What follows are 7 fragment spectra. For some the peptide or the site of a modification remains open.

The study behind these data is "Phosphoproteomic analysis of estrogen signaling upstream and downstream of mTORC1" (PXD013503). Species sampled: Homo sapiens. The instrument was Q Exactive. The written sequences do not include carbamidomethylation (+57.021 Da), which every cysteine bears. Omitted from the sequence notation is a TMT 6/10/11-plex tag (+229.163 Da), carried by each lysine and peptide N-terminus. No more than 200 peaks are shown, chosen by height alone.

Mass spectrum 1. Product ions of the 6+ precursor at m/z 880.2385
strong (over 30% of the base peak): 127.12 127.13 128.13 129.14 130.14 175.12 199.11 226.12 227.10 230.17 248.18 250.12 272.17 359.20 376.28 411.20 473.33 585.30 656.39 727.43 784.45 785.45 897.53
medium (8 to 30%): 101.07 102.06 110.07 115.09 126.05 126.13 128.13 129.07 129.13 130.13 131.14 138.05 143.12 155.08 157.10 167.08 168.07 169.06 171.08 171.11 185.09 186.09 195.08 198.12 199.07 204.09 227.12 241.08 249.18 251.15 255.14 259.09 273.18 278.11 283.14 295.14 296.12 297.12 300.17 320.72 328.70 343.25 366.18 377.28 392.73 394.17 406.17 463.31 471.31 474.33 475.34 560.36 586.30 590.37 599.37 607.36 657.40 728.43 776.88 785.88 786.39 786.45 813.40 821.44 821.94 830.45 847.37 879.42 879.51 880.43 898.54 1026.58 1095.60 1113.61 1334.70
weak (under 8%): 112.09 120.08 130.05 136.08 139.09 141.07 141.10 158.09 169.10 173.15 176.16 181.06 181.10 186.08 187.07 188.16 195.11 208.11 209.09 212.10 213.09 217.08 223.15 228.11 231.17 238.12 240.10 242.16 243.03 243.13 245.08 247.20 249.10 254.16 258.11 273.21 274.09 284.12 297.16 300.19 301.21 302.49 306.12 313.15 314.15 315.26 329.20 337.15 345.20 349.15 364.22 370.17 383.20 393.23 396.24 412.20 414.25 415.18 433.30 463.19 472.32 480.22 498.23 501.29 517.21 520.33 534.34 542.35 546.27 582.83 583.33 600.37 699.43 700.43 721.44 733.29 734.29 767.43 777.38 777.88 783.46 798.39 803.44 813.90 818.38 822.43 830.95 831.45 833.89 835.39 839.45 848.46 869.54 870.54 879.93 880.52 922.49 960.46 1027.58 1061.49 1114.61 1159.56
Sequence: no peptide assigned

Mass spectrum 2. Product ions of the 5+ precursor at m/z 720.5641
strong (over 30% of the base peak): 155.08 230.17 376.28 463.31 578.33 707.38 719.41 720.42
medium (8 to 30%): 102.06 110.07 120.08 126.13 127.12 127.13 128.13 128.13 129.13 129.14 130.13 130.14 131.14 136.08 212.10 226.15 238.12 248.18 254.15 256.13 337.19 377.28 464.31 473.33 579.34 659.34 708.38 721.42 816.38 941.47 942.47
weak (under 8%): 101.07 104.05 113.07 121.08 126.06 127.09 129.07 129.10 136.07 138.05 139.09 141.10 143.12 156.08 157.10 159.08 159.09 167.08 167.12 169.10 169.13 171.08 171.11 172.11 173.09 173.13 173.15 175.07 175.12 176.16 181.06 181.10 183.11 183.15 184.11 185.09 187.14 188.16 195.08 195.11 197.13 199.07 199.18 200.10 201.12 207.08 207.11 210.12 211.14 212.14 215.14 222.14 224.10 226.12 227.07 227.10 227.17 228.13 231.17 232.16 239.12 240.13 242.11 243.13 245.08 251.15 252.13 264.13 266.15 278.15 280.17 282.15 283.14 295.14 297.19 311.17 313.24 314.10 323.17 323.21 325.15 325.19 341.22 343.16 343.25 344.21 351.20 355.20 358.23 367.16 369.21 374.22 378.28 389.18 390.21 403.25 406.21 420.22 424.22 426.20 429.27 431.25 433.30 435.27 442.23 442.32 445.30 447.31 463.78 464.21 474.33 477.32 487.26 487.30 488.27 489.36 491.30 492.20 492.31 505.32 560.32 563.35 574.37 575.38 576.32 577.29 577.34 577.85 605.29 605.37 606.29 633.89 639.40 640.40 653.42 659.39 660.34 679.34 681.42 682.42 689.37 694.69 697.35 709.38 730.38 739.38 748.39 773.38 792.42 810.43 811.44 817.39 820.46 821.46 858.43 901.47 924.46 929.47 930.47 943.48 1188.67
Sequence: not identified

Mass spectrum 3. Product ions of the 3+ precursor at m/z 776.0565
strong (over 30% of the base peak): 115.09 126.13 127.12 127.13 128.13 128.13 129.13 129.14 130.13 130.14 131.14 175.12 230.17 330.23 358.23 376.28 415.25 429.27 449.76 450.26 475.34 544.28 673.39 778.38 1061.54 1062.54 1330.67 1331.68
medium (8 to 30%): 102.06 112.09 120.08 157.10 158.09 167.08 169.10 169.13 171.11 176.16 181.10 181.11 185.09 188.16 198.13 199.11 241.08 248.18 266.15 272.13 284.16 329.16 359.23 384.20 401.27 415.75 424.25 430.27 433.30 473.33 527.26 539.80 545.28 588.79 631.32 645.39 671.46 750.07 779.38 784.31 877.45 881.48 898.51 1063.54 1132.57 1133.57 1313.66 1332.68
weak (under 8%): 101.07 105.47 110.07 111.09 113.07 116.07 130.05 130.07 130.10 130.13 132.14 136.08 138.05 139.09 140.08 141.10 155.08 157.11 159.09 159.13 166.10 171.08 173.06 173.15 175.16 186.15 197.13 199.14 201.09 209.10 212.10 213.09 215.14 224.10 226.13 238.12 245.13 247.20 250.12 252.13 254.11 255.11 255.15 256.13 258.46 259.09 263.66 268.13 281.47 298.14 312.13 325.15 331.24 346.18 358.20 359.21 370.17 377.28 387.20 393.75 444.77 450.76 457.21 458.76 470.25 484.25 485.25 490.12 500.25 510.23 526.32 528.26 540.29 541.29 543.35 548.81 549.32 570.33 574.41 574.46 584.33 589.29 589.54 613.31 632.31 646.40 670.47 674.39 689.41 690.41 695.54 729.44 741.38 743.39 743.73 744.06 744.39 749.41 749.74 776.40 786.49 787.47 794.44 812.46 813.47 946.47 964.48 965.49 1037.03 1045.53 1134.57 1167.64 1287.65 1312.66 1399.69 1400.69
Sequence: QAPFRS(+79.97)PTAPSVFSPTGNR
Probability correct: 0.99
What each peak is:
- y1 +R, 175.12
- y3 +GN, 346.18
- y5 +PT, 544.28
- y6 +S, 631.32
- y7 +F, 778.38
- y8 +V, 877.45
- y9 +S, 964.48
- y10 +P, 1061.54
- y11 +A, 1132.57
- y13 +PT, 1330.67
- b1 +Q, 358.23
- b2 +A, 429.27
- b3 +P, 526.32
- b4 +F, 673.39
- b5++ +R, 415.25
- y1-H2O, 157.11
- y1-NH3, 158.09
- y2-NH3, 272.13
- y3-NH3, 329.16
- y5-NH3, 527.26
- y6-H2O, 613.31
- y9-H2O, 946.47
- y13-H2O, 1312.66
- y13-NH3, 1313.66
- y14-H3PO4, 1399.69
- b5-NH3, 812.46
- b6-H3PO4, 898.51
- b6-H3PO4++, 449.76
- b8-H3PO4++, 548.81
- b8-H2O++, 588.79
- b9-H3PO4, 1167.64
- b9-H3PO4++, 584.33
- a1, 330.23
- a2, 401.27
- a4, 645.39
- precursor-H3PO4+++, 743.39
- internal-AP-CO, 141.10
- internal-PS-CO, 157.10
- internal-PS-H2O, 167.08
- internal-AP, 169.10
- internal-PT-CO, 171.11
- internal-PT-H2O, 181.10
- internal-PS, 185.09
- internal-PT, 199.11
- internal-APS-H2O, 238.12
- internal-PF, 245.13
- internal-APS, 256.13
- internal-PSV-H2O, 266.15
- internal-PSV, 284.16
- internal-PTGN, 370.17
- imm(Q), 101.07
- imm(R-NH3), 112.09
- imm(F), 120.08
- cleaved tag, 230.17
- reporter ion, 126.13
- reporter ion, 127.12
- reporter ion, 127.13
- reporter ion, 128.13
- reporter ion, 128.13
- reporter ion, 129.13
- reporter ion, 129.14
- reporter ion, 130.13
- reporter ion, 130.13
- reporter ion, 130.14
- reporter ion, 131.14
- reporter ion isotope, 132.14
- a1 isotope, 331.24
- b1 isotope, 359.23
- b5++ isotope, 415.75
- b2 isotope, 430.27
- b6-H3PO4++ isotope, 450.26
- b6-H3PO4++ 2nd isotope, 450.76
- y5-NH3 isotope, 528.26
- y5 isotope, 545.28
- b8-H3PO4++ isotope, 549.32
- b8-H2O++ isotope, 589.29
- y6 isotope, 632.31
- a4 isotope, 646.40
- b4 isotope, 674.39
- precursor-H3PO4+++ isotope, 743.73
- precursor-H3PO4+++ 2nd isotope, 744.06
- precursor-H3PO4+++ 3rd isotope, 744.39
- y7 isotope, 779.38
- b5-NH3 isotope, 813.47
- y9 isotope, 965.49
- y10 isotope, 1062.54
- y10 2nd isotope, 1063.54
- y11 isotope, 1133.57
- y11 2nd isotope, 1134.57
- y13 isotope, 1331.68
- y13 2nd isotope, 1332.68
- y14-H3PO4 isotope, 1400.69

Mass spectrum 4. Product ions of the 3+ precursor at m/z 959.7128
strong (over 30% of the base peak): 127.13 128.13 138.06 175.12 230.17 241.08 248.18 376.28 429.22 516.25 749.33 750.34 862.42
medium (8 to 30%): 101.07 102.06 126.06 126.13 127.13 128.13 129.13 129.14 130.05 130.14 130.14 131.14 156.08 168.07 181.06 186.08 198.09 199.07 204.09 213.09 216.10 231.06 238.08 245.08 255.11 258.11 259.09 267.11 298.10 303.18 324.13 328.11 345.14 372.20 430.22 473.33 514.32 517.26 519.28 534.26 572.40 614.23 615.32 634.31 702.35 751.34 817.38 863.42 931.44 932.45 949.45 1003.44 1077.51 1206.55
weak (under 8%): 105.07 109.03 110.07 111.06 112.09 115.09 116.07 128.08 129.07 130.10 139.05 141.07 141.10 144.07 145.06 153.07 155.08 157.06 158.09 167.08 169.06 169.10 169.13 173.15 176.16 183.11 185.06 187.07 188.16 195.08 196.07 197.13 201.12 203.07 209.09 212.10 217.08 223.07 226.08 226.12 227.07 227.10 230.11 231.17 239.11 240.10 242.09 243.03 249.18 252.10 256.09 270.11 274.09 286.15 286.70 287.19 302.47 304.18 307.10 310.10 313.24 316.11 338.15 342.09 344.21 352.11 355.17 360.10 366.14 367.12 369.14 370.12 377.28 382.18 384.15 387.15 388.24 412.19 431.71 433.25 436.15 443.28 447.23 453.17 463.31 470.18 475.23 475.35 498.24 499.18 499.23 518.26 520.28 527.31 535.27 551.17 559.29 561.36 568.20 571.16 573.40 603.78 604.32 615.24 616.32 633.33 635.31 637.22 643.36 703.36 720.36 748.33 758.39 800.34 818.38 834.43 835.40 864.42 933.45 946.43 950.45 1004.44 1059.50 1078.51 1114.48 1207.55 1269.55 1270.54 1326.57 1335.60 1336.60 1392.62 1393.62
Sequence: none found

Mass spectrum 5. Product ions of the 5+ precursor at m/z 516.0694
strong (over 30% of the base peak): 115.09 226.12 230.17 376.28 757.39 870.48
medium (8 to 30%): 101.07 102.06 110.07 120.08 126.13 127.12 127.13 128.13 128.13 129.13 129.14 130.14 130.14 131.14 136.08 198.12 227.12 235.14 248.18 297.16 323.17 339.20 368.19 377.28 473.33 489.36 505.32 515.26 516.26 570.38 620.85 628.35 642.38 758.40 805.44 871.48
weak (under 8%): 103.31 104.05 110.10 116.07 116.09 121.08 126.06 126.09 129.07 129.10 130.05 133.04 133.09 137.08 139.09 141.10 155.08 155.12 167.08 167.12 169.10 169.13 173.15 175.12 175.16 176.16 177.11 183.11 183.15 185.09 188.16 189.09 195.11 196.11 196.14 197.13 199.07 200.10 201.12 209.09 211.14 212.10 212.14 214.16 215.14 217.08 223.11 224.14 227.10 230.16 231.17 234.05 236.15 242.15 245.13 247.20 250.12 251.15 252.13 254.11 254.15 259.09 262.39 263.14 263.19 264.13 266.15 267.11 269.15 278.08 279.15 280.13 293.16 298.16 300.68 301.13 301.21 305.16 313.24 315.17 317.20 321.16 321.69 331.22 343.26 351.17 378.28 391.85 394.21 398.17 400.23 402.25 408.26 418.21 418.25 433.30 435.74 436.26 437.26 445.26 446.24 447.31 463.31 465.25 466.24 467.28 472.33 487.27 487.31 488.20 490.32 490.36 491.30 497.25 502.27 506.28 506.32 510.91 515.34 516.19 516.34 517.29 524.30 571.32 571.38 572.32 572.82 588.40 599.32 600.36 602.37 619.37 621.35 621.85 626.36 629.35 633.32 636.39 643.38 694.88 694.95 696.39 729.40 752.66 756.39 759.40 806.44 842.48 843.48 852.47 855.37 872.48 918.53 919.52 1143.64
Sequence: none found

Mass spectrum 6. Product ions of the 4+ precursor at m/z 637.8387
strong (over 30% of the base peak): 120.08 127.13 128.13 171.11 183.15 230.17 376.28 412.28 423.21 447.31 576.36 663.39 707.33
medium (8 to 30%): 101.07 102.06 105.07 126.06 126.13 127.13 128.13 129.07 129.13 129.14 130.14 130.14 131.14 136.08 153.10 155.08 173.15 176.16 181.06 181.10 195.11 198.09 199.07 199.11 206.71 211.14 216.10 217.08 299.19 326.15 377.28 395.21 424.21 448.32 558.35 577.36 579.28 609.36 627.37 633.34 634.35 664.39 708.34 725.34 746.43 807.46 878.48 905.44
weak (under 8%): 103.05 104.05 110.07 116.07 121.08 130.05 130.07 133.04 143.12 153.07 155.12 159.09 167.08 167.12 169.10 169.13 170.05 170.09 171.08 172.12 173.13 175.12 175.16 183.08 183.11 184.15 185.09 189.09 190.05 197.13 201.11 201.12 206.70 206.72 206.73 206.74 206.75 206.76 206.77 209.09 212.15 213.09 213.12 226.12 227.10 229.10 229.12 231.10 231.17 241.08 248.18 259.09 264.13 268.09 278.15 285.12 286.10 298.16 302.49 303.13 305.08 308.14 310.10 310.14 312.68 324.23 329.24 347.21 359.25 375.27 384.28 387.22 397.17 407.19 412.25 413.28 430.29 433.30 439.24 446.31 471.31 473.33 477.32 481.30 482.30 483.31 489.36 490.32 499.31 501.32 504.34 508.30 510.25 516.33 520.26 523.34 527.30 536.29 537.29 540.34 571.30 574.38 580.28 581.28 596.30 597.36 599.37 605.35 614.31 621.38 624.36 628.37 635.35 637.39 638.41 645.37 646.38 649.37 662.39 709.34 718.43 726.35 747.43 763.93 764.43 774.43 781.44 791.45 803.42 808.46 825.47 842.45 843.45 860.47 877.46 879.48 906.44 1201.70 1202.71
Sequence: S(+79.97)LSQPTPPPMPILSQSEAK isolated at M+2
Probability correct: 0.99
What each peak is:
- y1 +K, 376.28
- y2 +A, 447.31
- y3 +E, 576.36
- y4 +S, 663.39
- y5 +Q, 791.45
- y6 +S, 878.48
- y9 +PIL, 1201.70
- y12++ +PPM, 763.93
- b1 +S(+79.97), 397.17
- b2 +L, 510.25
- b4 +SQ, 725.34
- y1-NH3, 359.25
- y2-NH3, 430.29
- y3-H2O, 558.35
- y4-H2O, 645.37
- y5-NH3, 774.43
- y5-H2O++, 387.22
- y6-H2O, 860.47
- b2-H3PO4, 412.28
- b3-H3PO4, 499.31
- b3-H2O, 579.28
- b4-H3PO4, 627.37
- b4-H2O, 707.33
- b6-H3PO4, 825.47
- b6-H2O, 905.44
- internal-SQS-H2O, 285.12
- internal-SQS, 303.13
- internal-PIL, 324.23
- internal-PPM, 326.15
- internal-PPPM, 423.21
- internal-PMPI, 439.24
- internal-PPPMP, 520.26
- internal-PPMPI, 536.29
- internal-PPPMPI, 633.34
- internal-PPMPIL, 649.37
- imm(Q), 101.07
- imm(E), 102.06
- imm(M), 104.05
- cleaved tag, 230.17
- reporter ion, 126.13
- reporter ion, 127.13
- reporter ion, 127.13
- reporter ion, 128.13
- reporter ion, 128.13
- reporter ion, 129.13
- reporter ion, 129.14
- reporter ion, 130.14
- reporter ion, 130.14
- reporter ion, 131.14
- cleaved tag isotope, 231.17
- y1 isotope, 377.28
- b2-H3PO4 isotope, 413.28
- internal-PPPM isotope, 424.21
- y2 isotope, 448.32
- internal-PPMPI isotope, 537.29
- y3 isotope, 577.36
- b3-H2O isotope, 580.28
- b3-H2O 2nd isotope, 581.28
- b4-H3PO4 isotope, 628.37
- internal-PPPMPI isotope, 634.35
- internal-PPPMPI 2nd isotope, 635.35
- y4-H2O isotope, 646.38
- y4 isotope, 664.39
- b4-H2O isotope, 708.34
- b4-H2O 2nd isotope, 709.34
- b4 isotope, 726.35
- y12++ isotope, 764.43
- y6 isotope, 879.48
- b6-H2O isotope, 906.44
- y9 isotope, 1202.71

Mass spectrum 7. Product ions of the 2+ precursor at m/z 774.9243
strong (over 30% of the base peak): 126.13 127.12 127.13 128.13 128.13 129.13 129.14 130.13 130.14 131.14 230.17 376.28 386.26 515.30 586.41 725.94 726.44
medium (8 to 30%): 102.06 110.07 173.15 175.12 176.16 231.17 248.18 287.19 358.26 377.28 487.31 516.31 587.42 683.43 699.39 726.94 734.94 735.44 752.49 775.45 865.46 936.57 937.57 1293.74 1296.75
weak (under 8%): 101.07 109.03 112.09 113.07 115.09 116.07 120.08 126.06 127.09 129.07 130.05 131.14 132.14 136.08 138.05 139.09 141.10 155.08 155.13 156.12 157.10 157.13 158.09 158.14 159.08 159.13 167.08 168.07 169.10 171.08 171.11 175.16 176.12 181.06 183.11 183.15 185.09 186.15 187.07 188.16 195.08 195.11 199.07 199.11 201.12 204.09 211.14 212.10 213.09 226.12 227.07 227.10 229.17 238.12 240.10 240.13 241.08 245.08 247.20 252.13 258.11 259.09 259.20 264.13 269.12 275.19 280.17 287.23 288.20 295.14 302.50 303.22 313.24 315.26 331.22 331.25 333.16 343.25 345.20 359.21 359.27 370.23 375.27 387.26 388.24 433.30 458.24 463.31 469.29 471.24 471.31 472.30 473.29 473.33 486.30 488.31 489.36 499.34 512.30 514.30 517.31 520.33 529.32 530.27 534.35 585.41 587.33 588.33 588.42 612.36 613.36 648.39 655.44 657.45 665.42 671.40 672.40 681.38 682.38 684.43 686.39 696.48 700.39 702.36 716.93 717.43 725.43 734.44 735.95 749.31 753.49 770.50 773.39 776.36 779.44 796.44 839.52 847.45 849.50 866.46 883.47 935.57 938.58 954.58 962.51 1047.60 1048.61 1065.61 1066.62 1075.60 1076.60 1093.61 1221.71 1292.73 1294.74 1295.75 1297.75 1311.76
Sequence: GVEPSPS(+79.97)PIK
Probability correct: 0.98
What each peak is:
- y1 +K, 376.28
- y2 +I, 489.36
- y3 +P, 586.41
- b1 +G, 287.19
- b2 +V, 386.26
- b3 +E, 515.30
- b4 +P, 612.36
- b5 +S, 699.39
- b6 +P, 796.44
- y4-H3PO4, 655.44
- y5-H3PO4, 752.49
- y6-H3PO4, 839.52
- y7-H3PO4, 936.57
- y8-H3PO4, 1065.61
- b5-H2O, 681.38
- b7-H3PO4, 865.46
- b8-H3PO4, 962.51
- b9-H3PO4, 1075.60
- a1, 259.20
- a2, 358.26
- a3, 487.31
- a5, 671.40
- precursor-H3PO4++, 725.94
- internal-PS-CO, 157.10
- internal-PS-H2O, 167.08
- internal-PI-CO, 183.15
- internal-PS, 185.09
- internal-EP-CO, 199.11
- internal-PI, 211.14
- internal-EP, 227.10
- imm(E), 102.06
- cleaved tag, 230.17
- reporter ion, 126.13
- reporter ion, 127.12
- reporter ion, 127.13
- reporter ion, 128.13
- reporter ion, 128.13
- reporter ion, 129.13
- reporter ion, 129.14
- reporter ion, 130.13
- reporter ion, 130.14
- reporter ion, 131.14
- reporter ion, 131.14
- reporter ion isotope, 132.14
- cleaved tag isotope, 231.17
- b1 isotope, 288.20
- a2 isotope, 359.27
- y1 isotope, 377.28
- b2 isotope, 387.26
- a3 isotope, 488.31
- b3 isotope, 516.31
- b3 2nd isotope, 517.31
- y3 isotope, 587.42
- y3 2nd isotope, 588.42
- b4 isotope, 613.36
- a5 isotope, 672.40
- b5-H2O isotope, 682.38
- b5 isotope, 700.39
- precursor-H3PO4++ isotope, 726.44
- precursor-H3PO4++ 2nd isotope, 726.94
- y5-H3PO4 isotope, 753.49
- b7-H3PO4 isotope, 866.46
- y7-H3PO4 isotope, 937.57
- y7-H3PO4 2nd isotope, 938.58
- y8-H3PO4 isotope, 1066.62
- b9-H3PO4 isotope, 1076.60